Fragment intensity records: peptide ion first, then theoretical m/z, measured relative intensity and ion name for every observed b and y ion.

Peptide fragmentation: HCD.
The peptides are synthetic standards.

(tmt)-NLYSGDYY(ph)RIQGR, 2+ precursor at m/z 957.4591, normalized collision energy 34
[175.119,11] y1
[232.140,12] y2
[344.213,51] b1
[360.199,12] y3
[457.297,42] b2
[473.283,9] y4
[518.242,2] y7^2
[620.361,28] b3
[629.384,2] y5
[647.782,2] y10^2
[707.393,11] b4
[721.321,3] b9^2
[729.314,2] y11^2
[764.414,5] b5
[777.863,2] b10^2
[785.856,7] y12^2
[841.893,6] b11^2
[870.403,12] b12^2
[872.414,3] y6
[879.441,100] b6
[1035.477,24] y7
[1042.504,3] b7
[1150.504,1] y8
[1207.526,4] y9
[1294.558,5] y10
[1441.635,1] b9
[1457.621,4] y11
[1570.705,1] y12

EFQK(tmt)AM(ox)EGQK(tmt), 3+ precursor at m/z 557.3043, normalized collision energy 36
[277.118,4] b2
[376.276,63] y1
[381.721,3] b4^2
[405.177,2] b3
[417.240,6] b5^2
[504.334,37] y2
[561.356,100] y3
[633.368,23] y7^2
[690.398,76] y4
[697.397,8] y8^2
[762.435,14] b4
[833.472,12] b5
[837.434,13] y5
[908.471,7] y6

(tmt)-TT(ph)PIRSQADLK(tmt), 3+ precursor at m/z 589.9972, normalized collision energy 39
[331.218,9] b1
[376.276,32] y1
[439.739,4] b5^2
[489.360,57] y2
[512.232,9] b2
[523.811,10] y7^2
[547.284,2] b7^2
[580.353,5] y8^2
[604.387,18] y3
[628.880,100] y9^2
[640.316,4] b9^2
[675.424,16] y4
[722.369,2] b4
[803.482,5] y5
[890.514,13] y6